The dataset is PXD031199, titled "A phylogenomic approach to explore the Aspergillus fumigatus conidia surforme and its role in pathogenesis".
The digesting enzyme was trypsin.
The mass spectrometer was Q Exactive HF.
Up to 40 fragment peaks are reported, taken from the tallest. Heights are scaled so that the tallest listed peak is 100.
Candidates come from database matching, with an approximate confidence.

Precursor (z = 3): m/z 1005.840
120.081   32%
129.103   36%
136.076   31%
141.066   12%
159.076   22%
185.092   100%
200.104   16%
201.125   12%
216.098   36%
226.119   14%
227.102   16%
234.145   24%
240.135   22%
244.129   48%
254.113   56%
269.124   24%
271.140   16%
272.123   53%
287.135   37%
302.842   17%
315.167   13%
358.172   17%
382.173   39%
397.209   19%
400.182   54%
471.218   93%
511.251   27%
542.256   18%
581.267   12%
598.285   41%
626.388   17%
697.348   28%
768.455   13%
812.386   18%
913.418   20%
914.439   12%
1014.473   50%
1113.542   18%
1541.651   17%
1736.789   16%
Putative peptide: [Acetyl]-AASQAAGLVEKVIGHGDNAAVTTDVSNYSK (90%)
PTMs: acetylation on the N-terminus; Calculated mass: 3014.4945 Da; Explained intensity: 84%; Bonds covered: 14 of 29
Fragment assignments: {"129.10": "y1-H2O", "136.08": "imm Y", "141.07": "int AS-H2O", "159.08": "int AS", "185.09": "b2", "200.10": "int QA", "201.13": "int VT", "216.10": "int SQ", "234.15": "y2", "244.13": "a3", "254.11": "b3-H2O", "269.12": "int ASQ-H2O", "271.14": "int QAA", "272.12": "b3", "287.14": "int ASQ", "358.17": "int ASQA", "382.17": "b4-H2O", "397.21": "y3", "400.18": "b4", "471.22": "b5", "511.25": "y4", "542.26": "b6", "581.27": "b7-H2O", "598.29": "y5", "697.35": "y6", "812.39": "y7", "913.42": "y8", "1014.47": "y9", "1113.54": "y10"}